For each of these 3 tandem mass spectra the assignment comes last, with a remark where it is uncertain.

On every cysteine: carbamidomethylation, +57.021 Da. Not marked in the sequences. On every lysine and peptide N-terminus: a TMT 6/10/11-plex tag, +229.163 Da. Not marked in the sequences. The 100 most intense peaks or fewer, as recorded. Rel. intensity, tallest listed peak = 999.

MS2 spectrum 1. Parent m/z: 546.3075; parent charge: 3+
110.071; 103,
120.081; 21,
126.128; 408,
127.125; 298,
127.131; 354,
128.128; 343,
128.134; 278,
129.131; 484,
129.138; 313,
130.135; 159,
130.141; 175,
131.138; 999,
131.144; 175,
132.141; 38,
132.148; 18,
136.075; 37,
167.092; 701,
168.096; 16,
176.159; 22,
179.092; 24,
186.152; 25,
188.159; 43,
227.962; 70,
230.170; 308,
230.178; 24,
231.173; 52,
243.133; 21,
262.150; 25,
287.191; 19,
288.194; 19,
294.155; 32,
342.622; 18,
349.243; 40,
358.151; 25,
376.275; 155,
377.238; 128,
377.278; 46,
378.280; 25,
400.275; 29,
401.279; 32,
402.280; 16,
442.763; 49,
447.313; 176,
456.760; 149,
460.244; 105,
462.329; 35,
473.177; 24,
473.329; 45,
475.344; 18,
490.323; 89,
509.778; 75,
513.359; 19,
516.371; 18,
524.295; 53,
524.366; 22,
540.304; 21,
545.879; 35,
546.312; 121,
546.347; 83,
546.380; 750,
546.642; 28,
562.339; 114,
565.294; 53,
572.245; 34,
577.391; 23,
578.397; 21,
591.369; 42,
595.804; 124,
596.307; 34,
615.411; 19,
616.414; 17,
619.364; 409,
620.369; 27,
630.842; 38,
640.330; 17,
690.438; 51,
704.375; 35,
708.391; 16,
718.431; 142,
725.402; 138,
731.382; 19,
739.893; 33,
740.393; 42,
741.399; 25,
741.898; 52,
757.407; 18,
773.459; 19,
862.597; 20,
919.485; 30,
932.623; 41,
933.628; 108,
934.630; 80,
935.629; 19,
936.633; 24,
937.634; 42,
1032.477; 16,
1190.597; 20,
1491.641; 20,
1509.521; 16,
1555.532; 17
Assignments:
  120.081 Imm-F
  126.128 reporter
  127.125 reporter
  127.131 reporter
  128.128 reporter
  128.134 reporter
  129.131 reporter
  129.138 reporter
  130.135 reporter
  130.141 reporter
  131.138 reporter
  131.144 reporter
  132.141 reporter iso1
  132.148 reporter iso1
  230.170 intact tag
  231.173 intact tag iso1
  349.243 a1
  376.275 y1
  377.238 b1
  377.278 y1 iso1
  378.280 y1 iso2
  462.329 a2
  490.323 b2
  540.304 precursor-H2O+++
  546.312 precursor+++
  546.642 precursor+++ iso1
  565.294 y8-H2O++
  591.369 b3
  630.842 y9++
  718.431 y4
  919.485 b6
Ranked matches: {"FLTPACDNLK": "less likely"}

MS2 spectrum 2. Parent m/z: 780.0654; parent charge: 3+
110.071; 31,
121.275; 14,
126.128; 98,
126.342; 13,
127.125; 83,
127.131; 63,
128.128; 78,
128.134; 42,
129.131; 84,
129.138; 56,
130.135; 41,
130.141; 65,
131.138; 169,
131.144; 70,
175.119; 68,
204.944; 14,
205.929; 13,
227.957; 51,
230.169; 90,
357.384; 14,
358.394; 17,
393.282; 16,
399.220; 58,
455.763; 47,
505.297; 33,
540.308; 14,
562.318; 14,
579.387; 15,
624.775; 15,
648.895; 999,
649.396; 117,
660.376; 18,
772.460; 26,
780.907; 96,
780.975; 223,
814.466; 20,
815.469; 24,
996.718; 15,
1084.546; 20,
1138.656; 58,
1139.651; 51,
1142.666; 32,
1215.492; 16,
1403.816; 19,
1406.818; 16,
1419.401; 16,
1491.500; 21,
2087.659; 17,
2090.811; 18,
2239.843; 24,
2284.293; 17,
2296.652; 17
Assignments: none
Ranked matches: not identified

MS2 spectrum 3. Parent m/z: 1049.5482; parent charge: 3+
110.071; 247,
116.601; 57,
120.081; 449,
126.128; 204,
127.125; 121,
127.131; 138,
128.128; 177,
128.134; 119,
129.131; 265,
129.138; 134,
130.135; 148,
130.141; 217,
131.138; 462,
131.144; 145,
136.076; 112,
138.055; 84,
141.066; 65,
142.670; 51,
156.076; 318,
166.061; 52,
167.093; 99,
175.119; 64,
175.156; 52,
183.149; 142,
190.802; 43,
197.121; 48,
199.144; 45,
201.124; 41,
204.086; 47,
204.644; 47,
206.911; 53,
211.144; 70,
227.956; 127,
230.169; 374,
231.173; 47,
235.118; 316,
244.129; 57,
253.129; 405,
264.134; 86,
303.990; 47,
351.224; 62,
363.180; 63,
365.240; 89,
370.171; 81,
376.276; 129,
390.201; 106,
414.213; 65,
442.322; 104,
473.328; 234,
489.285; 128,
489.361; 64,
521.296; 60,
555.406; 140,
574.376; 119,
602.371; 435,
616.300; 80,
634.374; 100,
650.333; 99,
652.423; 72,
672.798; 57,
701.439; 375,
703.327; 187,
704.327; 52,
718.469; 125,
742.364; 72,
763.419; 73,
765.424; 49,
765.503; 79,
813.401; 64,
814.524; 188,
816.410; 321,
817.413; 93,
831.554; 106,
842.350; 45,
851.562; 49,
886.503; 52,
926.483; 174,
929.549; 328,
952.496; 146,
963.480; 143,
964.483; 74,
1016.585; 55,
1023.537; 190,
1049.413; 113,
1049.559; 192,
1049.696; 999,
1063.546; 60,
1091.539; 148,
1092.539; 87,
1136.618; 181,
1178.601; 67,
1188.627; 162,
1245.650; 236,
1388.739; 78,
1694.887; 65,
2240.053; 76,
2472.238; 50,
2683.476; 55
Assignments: none
Ranked matches: unknown

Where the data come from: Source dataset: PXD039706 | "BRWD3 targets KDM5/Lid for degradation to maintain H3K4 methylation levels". Sample source (organism): Drosophila melanogaster. Experimental condition: material: embryos; time: 18-24 h after egg laying; extract: anti-HA immunoprecipitation; mixed conditions: BRWD3-HA IP and Oregon-R control IP, 3 replicates each. Cleaved with trypsin. Measured on Orbitrap Fusion (HCD).